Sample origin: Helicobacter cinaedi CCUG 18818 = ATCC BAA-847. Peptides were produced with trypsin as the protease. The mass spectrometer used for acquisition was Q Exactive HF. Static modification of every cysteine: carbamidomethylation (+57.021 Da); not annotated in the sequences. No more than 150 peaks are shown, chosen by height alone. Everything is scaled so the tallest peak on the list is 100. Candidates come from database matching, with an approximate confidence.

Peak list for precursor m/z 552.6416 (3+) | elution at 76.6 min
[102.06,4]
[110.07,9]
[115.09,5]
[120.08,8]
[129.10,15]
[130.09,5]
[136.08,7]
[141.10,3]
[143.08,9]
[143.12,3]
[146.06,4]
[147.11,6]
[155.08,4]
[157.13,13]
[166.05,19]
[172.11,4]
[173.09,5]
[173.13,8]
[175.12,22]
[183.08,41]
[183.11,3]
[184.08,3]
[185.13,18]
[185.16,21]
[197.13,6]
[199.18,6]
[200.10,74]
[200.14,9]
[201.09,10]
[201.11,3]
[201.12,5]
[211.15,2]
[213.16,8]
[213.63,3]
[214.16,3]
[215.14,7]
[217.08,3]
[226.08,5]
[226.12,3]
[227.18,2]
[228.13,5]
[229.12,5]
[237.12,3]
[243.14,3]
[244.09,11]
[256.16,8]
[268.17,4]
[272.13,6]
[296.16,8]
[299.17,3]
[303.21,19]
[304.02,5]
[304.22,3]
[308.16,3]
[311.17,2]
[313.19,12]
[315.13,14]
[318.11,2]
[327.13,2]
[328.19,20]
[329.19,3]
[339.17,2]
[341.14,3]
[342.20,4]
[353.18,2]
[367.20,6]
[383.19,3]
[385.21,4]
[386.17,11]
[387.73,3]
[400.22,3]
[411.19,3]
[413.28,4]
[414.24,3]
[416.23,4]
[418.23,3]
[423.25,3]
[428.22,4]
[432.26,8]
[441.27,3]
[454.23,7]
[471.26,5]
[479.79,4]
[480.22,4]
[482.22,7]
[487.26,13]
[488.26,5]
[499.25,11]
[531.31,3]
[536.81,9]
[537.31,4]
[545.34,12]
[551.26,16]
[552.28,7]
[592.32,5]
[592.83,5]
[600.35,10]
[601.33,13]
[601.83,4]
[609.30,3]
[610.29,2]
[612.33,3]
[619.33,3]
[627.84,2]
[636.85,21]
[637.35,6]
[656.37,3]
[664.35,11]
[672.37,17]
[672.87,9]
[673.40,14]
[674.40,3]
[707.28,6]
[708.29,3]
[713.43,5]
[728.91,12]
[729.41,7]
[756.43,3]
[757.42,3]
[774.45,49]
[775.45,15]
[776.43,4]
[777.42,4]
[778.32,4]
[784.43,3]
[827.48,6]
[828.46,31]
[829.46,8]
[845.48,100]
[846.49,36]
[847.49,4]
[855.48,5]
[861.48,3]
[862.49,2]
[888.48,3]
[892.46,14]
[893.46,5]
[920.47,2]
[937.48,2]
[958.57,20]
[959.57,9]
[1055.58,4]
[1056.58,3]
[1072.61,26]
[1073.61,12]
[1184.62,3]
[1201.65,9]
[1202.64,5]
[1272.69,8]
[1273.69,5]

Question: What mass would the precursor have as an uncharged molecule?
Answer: By the relation M = (m/z − 1.00728) × 3, M is 1654.903 Da.

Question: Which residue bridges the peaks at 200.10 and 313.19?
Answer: The difference is 113.09, which corresponds to leucine or isoleucine (L/I), residue mass 113.08.

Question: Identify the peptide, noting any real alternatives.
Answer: AQLAAENIATQLEKR
Assignment confidence: 99%

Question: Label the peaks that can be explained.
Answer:
y7	845.48
b2	200.10
y6	774.45
b2-NH3	183.08
y7 iso1	846.49
y7-NH3	828.46
y9	1072.61
y1	175.12
y11 2+	636.85
y8	958.57
y2	303.21
internal LA	185.13
y12 2+	672.37
y6 iso1	775.45
y5	673.40
internal AEN	315.13
internal LA-CO	157.13
y10 2+	601.33
b3	313.19
y4	545.34
y9 iso1	1073.61
y13 2+	728.91
internal AAEN	386.17
internal EN	244.09
internal AE	201.09
y12 2+ iso1	672.87
y9 2+	536.81
internal NI-CO	200.14
y10	1201.65
internal AA	143.08
y8 iso1	959.57
internal LAA	256.16
y11	1272.69
y7-NH3 iso1	829.46
b3-NH3	296.16
y3	432.26
internal LE-CO	215.14
y13 2+ iso1	729.41
internal AAE	272.13
y11 2+ iso1	637.35
y7-H2O	827.48
b4-NH3	367.20
y10-H2O 2+	592.32
internal EN-H2O	226.08
internal NI	228.13
y11 iso1	1273.69
internal AT	173.09
y10-H2O 2+ iso1	592.83
internal AA-CO	115.09
internal AT-H2O	155.08
y7 iso2	847.49
y10 2+ iso1	601.83
E immonium	102.06
y9-NH3	1055.58
y8 2+	479.79
internal LAAE	385.21
internal AENI	428.22
y9 2+ iso1	537.31
a2	172.11
b2 iso1	201.11
y2 iso1	304.22
y14-NH3 2+	784.43
internal NIAT	400.22
y7 2+	423.25
y6-NH3	757.42
y5 iso1	674.40
y3-H2O	414.24
internal LE	243.14
y5-NH3	656.37
y10-NH3	1184.62
b2-NH3 iso1	184.08
y6 2+	387.73
y9-NH3 iso1	1056.58
internal NIA	299.17
y11-H2O 2+	627.84

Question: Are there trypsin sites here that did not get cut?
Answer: 1, namely after K14.

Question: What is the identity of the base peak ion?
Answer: m/z 845.48 is assigned as y7, that is, the last 7 residues (ATQLEKR), charge 1+.